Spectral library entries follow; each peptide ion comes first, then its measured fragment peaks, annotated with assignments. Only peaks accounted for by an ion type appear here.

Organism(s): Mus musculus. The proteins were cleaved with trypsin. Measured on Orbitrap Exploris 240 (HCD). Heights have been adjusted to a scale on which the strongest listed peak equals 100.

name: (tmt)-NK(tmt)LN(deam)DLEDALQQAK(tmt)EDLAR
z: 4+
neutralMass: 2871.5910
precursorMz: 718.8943
peaks:
  1287.704: 12.0  # y9
  1270.666: 8.6  # y9-NH3
  1159.642: 12.1  # y8
  1031.592: 13.1  # y7
  1030.013: 10.7  # y16^2
  972.499: 58.7  # y15^2
  914.988: 14.2  # y14^2
  857.467: 13.9  # b11^2
  793.927: 17.7  # y12^2
  793.433: 8.4  # b10^2
  736.896: 38.8  # b9^2
  736.414: 8.0  # y11^2
  701.374: 59.6  # b8^2
  644.359: 13.4  # y9^2
  579.344: 9.9  # b6^2
  522.799: 47.8  # b5^2
  465.288: 100.0  # b4^2
  407.776: 16.1  # b3^2
  359.234: 43.7  # y3
  351.233: 21.9  # b2^2
  344.209: 8.9  # b1
  230.166: 51.4  # tag ion
  175.116: 29.9  # y1
Estimated probability: 99%

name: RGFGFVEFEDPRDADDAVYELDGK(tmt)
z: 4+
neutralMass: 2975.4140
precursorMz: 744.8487
peaks:
  1184.516: 100.0  # b10
  1167.490: 11.0  # b10-NH3
  1069.490: 6.6  # b9
  1012.445: 8.6  # b18^2
  1003.431: 2.4  # b18-H2O^2
  962.909: 18.8  # b17^2
  953.497: 4.8  # y6
  940.449: 2.0  # b8
  927.391: 30.0  # b16^2
  870.383: 2.8  # b15^2 13C
  869.879: 2.4  # b15^2
  812.374: 22.1  # b14^2
  793.387: 5.2  # b7
  790.437: 10.4  # y5
  776.361: 1.9  # b7-NH3
  772.430: 3.1  # y5-H2O
  670.267: 43.1  # PRDADD internal
  661.397: 19.4  # y4
  555.243: 9.9  # PRDAD internal
  548.315: 51.0  # y3
  530.304: 2.6  # y3-H2O
  433.290: 41.9  # y2
  376.270: 12.5  # y1
  293.108: 7.9  # YE internal
  265.114: 6.4  # YE-CO internal
  230.166: 13.0  # tag ion
  136.074: 55.8  # imm. Y
  120.079: 7.7  # imm. F
Estimated probability: 99%

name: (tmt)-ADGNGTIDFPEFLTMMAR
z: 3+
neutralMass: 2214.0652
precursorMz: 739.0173
peaks:
  1357.596: 14.7  # y11
  1095.512: 65.7  # y9
  998.465: 27.5  # y8
  973.463: 80.1  # b8
  869.425: 30.5  # y7
  745.354: 39.4  # b6
  727.344: 31.5  # b6-H2O
  722.357: 20.9  # y6
  644.309: 47.5  # b5
  609.275: 42.0  # y5
  587.289: 16.9  # b4
  416.228: 38.4  # b2
  374.165: 26.6  # FPE internal
  230.166: 15.0  # tag ion
  227.099: 22.3  # PE internal
  199.105: 14.4  # PE-CO internal
  175.116: 20.1  # y1
  120.079: 100.0  # imm. F
Estimated probability: 99%